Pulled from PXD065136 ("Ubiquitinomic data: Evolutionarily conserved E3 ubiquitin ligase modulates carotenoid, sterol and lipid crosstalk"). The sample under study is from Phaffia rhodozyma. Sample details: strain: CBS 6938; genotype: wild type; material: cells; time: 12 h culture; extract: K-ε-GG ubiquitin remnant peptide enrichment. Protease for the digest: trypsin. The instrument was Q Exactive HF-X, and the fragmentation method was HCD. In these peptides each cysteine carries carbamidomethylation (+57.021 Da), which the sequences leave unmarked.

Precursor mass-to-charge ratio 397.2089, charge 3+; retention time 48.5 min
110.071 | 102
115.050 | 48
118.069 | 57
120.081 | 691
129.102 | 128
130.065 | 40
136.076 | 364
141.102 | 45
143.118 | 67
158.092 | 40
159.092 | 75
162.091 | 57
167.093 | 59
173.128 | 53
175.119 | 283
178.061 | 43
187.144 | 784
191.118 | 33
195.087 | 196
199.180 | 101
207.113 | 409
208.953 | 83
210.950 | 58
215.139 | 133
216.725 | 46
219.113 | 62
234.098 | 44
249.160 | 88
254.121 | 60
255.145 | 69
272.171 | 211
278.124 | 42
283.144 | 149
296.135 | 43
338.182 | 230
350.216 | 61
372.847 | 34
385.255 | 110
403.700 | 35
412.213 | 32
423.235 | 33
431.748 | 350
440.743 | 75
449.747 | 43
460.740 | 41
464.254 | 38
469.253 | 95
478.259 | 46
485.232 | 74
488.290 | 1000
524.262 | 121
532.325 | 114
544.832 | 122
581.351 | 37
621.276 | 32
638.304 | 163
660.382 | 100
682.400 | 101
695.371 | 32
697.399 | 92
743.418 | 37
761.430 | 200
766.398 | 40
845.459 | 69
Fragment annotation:
110.071 → imm. H
120.081 → imm. F
158.092 → y1-NH3
175.119 → y1
207.113 → a2
255.145 → y2-NH3
272.171 → y2
278.124 → internal GHT-H2O
296.135 → internal GHT
385.255 → y3
440.743 → y7-H2O++
449.747 → y7++
469.253 → y8-H2O++
478.259 → y8++
532.325 → y4
660.382 → y5
743.418 → y6-H2O
761.430 → y6
Best candidate: SFGHTQFIPR
Reliability: 99%
Molecular formula: C55H80N16O14 | Calculated monoisotopic mass: 1188.6040 Da | Share of listed intensity explained: 33% | Backbone bonds with an ion: 8 of 9 | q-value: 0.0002 | Protein match: Dipeptidyl peptidase 3 (A0A0F7SMM2) | Residues: 125-134 | Organism: Phaffia rhodozyma | Order taken from the database: S1-F2